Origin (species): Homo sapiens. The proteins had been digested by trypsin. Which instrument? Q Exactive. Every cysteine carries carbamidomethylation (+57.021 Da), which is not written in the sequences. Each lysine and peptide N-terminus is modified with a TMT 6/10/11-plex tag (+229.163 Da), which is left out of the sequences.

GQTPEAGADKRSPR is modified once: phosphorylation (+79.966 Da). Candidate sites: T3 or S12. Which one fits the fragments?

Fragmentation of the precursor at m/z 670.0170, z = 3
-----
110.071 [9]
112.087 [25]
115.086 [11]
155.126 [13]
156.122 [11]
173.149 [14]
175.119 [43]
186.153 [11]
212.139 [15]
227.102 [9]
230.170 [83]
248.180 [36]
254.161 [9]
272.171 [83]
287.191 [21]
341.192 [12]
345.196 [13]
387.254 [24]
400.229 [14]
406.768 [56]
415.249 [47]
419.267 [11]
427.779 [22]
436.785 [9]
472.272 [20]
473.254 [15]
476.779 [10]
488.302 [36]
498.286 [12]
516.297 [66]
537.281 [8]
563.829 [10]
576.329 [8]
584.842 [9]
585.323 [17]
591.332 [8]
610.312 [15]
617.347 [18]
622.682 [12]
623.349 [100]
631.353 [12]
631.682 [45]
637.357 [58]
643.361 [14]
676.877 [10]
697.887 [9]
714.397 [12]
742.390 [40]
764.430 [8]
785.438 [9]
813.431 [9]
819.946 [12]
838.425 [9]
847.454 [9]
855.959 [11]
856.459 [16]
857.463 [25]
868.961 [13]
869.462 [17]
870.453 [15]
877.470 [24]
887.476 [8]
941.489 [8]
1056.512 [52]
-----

The modification is located at S12, i.e. GQTPEAGADKRS[+79.9663]PR. A fit to b3 at 516.297, b5 at 742.390 and b9 at 1056.512 is obtained with S12 and not with T3.

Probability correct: 99%
Peak labels:
- 112.087: imm R-NH3
- 175.119: y1
- 227.102: PE internal
- 230.170: tag ion
- 254.161: y2-H2O
- 272.171: y2
- 287.191: b1
- 341.192: y3-H3PO4
- 387.254: a2
- 415.249: b2
- 427.779: y5-H3PO4 2+
- 488.302: a3
- 498.286: b3-H2O
- 516.297: b3
- 584.842: y9-H3PO4 2+
- 637.357: precursor-H3PO4 3+
- 697.887: y11-H3PO4 2+
- 714.397: a5
- 742.390: b5
- 785.438: b11 2+
- 813.431: b6
- 819.946: b12-H3PO4 2+
- 870.453: b7
- 941.489: b8
- 1056.512: b9